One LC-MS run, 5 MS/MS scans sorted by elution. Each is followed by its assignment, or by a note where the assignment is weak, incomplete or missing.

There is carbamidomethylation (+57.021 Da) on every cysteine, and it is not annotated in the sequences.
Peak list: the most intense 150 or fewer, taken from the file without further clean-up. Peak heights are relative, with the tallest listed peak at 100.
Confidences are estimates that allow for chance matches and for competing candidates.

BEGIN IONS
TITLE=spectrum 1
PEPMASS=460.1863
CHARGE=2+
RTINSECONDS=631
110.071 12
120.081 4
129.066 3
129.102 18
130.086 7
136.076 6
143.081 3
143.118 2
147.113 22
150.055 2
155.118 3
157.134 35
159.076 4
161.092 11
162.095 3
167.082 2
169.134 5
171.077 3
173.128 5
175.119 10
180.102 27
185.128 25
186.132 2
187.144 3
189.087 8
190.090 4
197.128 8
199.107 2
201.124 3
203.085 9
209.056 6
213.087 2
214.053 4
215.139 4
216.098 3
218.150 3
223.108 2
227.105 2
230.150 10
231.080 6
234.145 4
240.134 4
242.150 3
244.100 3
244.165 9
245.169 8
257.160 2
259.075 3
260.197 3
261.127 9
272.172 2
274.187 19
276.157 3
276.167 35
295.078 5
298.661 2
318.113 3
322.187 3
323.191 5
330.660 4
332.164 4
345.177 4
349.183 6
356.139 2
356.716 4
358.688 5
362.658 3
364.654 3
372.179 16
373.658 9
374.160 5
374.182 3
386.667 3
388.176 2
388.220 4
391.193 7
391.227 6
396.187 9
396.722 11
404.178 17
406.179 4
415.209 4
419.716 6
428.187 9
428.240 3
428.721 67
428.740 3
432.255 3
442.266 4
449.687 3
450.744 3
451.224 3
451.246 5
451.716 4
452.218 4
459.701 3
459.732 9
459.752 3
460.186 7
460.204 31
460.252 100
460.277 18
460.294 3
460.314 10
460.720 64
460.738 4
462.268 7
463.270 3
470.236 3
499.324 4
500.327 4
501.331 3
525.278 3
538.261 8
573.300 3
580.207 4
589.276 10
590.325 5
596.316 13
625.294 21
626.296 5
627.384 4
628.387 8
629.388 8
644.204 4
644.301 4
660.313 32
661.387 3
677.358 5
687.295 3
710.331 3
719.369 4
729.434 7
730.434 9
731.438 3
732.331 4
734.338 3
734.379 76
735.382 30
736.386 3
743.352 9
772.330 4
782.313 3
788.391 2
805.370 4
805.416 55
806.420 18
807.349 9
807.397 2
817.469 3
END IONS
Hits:
1. M[+15.9949]M[+15.9949]SFDTR	90%
Modifications: oxidation on M1 and oxidation on M2
Molecular formula: C36H58N10O14S2
Mass error: +0.6 ppm
Matched intensity: 10%
Bonds covered: 6 of 6
Protein match: Guanine nucleotide-binding protein subunit alpha-13 (GNA13, Q14344)
Explained peaks: 120.081: immonium F; 175.119: y1; 231.080: b2-64; 276.167: y2; 295.078: b2; 318.113: b3-64; 386.667: y6(2+); 391.193: y3; 428.187: parent-64(2+); 460.186: parent(2+); 538.261: y4; 580.207: b5-64; 625.294: y5; 626.296: y5 iso1; 644.204: b5; 772.330: y6

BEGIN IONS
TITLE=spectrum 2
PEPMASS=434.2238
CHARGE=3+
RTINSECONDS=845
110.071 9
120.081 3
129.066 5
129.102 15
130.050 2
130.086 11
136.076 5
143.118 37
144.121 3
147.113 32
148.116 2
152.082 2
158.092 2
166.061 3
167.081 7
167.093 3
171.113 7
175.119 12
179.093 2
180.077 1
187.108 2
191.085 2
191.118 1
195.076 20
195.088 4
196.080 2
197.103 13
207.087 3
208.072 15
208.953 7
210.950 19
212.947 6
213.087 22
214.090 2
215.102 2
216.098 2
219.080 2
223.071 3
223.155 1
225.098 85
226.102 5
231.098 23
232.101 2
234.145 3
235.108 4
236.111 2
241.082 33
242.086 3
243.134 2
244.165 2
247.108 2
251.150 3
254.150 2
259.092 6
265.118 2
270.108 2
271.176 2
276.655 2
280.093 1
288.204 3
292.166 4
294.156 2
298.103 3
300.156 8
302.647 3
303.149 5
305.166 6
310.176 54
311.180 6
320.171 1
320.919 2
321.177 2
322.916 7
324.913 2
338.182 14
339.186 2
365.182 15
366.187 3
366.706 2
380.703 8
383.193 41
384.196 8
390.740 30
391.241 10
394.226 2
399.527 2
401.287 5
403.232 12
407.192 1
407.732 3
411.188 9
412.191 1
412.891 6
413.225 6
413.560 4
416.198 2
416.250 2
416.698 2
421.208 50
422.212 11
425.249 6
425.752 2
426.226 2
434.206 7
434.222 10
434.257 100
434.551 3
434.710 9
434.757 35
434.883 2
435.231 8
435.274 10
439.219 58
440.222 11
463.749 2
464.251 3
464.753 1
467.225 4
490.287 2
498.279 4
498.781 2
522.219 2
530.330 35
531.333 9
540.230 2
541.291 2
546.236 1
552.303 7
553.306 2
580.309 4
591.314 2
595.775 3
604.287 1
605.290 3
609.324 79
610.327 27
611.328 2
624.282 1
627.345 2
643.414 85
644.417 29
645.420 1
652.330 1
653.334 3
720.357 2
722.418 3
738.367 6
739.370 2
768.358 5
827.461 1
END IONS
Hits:
1. M[+15.9949]ASPATVHLTEK	55%
Explained peaks: 110.071: immonium H; 129.102: y1-18; 130.086: y1-17; 147.113: y1; 148.116: y1 iso1; 191.085: a2; 219.080: b2; 305.166: y5-18(2+); 412.891: parent-64(3+); 413.225: parent-64(3+) iso1; 413.560: parent-64(3+) iso2; 434.222: parent(3+); 490.287: y4; 498.279: y9(2+); 498.781: y9(2+) iso1; 609.324: y5-18; 610.327: y5-18 iso1; 611.328: y5-18 iso2; 627.345: y5; 827.461: y7

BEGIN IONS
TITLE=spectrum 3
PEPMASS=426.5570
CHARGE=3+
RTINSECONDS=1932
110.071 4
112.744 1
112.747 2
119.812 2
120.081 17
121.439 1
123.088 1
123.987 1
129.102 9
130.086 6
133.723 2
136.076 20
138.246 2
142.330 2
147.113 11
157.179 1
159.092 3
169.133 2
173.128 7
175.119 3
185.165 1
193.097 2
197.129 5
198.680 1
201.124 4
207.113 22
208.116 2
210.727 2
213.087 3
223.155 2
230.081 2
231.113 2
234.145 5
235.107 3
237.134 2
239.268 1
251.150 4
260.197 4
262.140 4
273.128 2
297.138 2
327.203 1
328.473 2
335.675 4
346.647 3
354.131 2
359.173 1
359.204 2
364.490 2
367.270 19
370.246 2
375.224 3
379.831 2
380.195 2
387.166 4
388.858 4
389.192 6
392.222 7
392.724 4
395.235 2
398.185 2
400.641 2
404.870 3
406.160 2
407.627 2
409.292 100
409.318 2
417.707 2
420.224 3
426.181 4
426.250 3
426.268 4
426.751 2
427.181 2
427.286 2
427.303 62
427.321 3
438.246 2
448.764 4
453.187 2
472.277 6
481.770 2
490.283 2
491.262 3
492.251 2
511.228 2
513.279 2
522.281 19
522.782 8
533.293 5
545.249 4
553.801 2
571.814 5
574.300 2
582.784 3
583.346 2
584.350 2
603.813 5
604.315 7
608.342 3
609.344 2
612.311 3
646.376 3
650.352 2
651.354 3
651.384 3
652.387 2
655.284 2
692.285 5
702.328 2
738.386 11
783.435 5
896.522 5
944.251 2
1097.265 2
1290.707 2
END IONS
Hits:
1. AYM[+15.9949]LHIGTLDK	99%
Modifications: oxidation on M3
Molecular formula: C57H92N14O17S
Mass error: +0.5 ppm
Matched intensity: 29%
Bonds covered: 9 of 10
Protein match: Proline-serine-threonine phosphatase-interacting protein 2 (PSTPIP2, Q9H939)
Explained peaks: 110.071: immonium H; 129.102: y1-18; 130.086: y1-17; 136.076: immonium Y; 147.113: y1; 207.113: a2; 208.116: a2 iso1; 235.107: b2; 262.140: y2; 375.224: y3; 392.222: y7(2+); 392.724: y7(2+) iso1; 398.185: M[+15.9949]LH internal; 448.764: y8(2+); 490.283: y9-64(2+); 513.279: y9-18(2+); 522.281: y9(2+); 522.782: y9(2+) iso1; 533.293: y5; 571.814: y10-64(2+); 603.813: y10(2+); 604.315: y10(2+) iso1; 646.376: y6; 783.435: y7; 896.522: y8

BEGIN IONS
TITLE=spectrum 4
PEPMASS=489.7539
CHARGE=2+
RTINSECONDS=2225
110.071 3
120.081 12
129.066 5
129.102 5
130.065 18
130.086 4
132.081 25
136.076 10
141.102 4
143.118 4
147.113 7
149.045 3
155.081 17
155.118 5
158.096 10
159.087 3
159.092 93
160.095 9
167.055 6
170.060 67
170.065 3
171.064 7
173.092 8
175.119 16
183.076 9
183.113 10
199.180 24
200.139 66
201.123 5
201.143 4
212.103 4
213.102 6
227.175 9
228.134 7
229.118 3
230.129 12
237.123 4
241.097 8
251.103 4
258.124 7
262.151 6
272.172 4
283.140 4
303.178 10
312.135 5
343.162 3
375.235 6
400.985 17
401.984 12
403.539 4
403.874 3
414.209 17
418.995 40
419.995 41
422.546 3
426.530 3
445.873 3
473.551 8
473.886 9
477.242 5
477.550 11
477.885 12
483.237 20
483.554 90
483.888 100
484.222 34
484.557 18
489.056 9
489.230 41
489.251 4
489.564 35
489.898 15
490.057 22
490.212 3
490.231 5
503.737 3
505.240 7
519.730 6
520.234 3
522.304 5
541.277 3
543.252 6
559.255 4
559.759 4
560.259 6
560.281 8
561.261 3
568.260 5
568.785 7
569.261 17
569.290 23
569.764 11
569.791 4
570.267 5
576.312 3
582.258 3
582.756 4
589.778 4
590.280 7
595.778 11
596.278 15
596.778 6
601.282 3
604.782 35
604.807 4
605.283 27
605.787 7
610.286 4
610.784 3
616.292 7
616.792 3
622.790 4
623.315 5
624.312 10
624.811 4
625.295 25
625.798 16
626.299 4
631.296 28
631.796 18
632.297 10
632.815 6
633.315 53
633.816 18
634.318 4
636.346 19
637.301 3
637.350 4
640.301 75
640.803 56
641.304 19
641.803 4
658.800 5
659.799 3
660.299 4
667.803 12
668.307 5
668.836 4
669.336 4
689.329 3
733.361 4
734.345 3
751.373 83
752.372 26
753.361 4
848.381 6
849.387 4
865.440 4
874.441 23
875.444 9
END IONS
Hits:
1. NIDNFLSR	90%
Modifications: none
Molecular formula: C42H67N13O14
Mass error: +0.2 ppm
Matched intensity: 13%
Bonds covered: 6 of 7
Protein match: Rho-associated protein kinase 1 (ROCK1, Q13464)
Explained peaks: 120.081: immonium F; 175.119: y1; 200.139: a2; 201.143: a2 iso1; 228.134: b2; 262.151: y2; 343.162: b3; 375.235: y3; 522.304: y4; 636.346: y5; 637.350: y5 iso1; 733.361: y6-18; 734.345: y6-17; 751.373: y6; 752.372: y6 iso1

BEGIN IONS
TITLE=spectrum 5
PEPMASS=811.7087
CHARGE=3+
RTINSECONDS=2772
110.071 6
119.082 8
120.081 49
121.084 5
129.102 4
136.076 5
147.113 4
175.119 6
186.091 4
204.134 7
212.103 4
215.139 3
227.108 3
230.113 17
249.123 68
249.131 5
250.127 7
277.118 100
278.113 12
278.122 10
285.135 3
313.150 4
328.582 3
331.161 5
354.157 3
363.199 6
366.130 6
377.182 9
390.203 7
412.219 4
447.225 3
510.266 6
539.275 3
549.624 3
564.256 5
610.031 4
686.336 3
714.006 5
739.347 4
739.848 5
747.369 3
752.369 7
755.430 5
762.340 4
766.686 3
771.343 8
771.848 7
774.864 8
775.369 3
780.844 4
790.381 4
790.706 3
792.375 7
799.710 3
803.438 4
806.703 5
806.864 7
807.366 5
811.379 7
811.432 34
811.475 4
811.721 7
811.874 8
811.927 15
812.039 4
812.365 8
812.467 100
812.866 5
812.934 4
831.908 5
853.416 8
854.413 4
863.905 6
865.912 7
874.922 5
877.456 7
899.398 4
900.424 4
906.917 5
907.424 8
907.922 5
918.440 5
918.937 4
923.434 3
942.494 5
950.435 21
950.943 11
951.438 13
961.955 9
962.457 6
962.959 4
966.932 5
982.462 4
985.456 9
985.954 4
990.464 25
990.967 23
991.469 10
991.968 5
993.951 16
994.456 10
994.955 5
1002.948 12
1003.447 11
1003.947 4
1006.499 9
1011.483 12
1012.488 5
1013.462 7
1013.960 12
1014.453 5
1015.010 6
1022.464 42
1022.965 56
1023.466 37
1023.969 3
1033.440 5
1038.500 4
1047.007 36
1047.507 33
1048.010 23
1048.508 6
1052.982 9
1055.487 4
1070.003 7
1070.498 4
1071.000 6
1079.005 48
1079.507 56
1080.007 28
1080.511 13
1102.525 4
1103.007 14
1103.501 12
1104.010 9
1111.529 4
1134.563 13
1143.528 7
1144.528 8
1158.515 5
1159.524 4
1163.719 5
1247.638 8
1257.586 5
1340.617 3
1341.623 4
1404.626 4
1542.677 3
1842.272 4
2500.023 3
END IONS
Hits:
1. FELGSSSIAHM[+15.9949]VM[+15.9949]GTTNQFSTR	99%
Modifications: oxidation on M11 and oxidation on M13
Molecular formula: C102H161N29O36S2
Mass error: -2.4 ppm
Matched intensity: 63%
Bonds covered: 17 of 21
Protein match: Endoplasmic reticulum aminopeptidase 1 (ERAP1, Q9NZ08)
Explained peaks: 110.071: immonium H; 120.081: immonium F; 121.084: immonium F iso1; 175.119: y1; 249.123: a2; 250.127: a2 iso1; 277.118: b2; 278.122: b2 iso1; 363.199: y3; 390.203: b3; 447.225: b4; 510.266: y4; 739.347: y13-64(2+); 739.848: y13-64(2+) iso1; 752.369: y6; 762.340: y13-18(2+); 771.343: y13(2+); 771.848: y13(2+) iso1; 774.864: y14-64(2+); 775.369: y14-64(2+) iso1; 790.381: parent-64(3+); 806.864: y14(2+); 807.366: y14(2+) iso1; 853.416: y7; 854.413: y7 iso1; 874.922: y16-64(2+); 906.917: y16(2+); 907.424: y16(2+) iso1; 907.922: y16(2+) iso2; 918.440: y17-64(2+); 918.937: y17-64(2+) iso1; 950.435: y17(2+); 950.943: y17(2+) iso1; 951.438: y17(2+) iso2; 961.955: y18-64(2+); 962.457: y18-64(2+) iso1; 962.959: y18-64(2+) iso2; 990.464: y19-64(2+); 990.967: y19-64(2+) iso1; 991.469: y19-64(2+) iso2; 991.968: y19-64(2+) iso3; 993.951: y18(2+); 994.456: y18(2+) iso1; 994.955: y18(2+) iso2; 1011.483: y9; 1012.488: y9 iso1; 1013.462: y19-18(2+); 1013.960: y19-17(2+); 1022.464: y19(2+); 1022.965: y19(2+) iso1; 1023.466: y19(2+) iso2; 1023.969: y19(2+) iso3; 1047.007: y20-64(2+); 1047.507: y20-64(2+) iso1; 1048.010: y20-64(2+) iso2; 1048.508: y20-64(2+) iso3; 1070.003: y20-18(2+); 1070.498: y20-18(2+) iso1; 1071.000: y20-18(2+) iso2; 1079.005: y20(2+); 1079.507: y20(2+) iso1; 1080.007: y20(2+) iso2; 1080.511: y20(2+) iso3; 1111.529: y21-64(2+); 1143.528: y21(2+); 1158.515: y10; 1159.524: y10 iso1; 1257.586: y11; 1340.617: y12-64; 1341.623: y12-64 iso1; 1404.626: y12
Probable co-eluting peptide: YNVLGAETVLNQM[+15.9949]R (2+, m/z 812.41): 278.113: b2; 377.182: b3; 564.256: y4; 747.369: b7; 877.456: y7; 1006.499: y8; 1134.563: y10; 1247.638: y11

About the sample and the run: Sample origin: Homo sapiens. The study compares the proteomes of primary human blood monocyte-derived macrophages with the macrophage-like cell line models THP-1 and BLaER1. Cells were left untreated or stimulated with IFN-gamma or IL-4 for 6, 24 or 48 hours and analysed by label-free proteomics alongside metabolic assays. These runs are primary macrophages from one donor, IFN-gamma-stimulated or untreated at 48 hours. Sample conditions: material: PBMC-derived macrophages; treatment: IFN-gamma; dose: 10 ng/mL; time: 48 h; medium: RPMI-1640 with 5% human serum and M-CSF. Proteolytic enzyme: trypsin. Mass spectrometer Orbitrap Exploris 480, fragmentation HCD.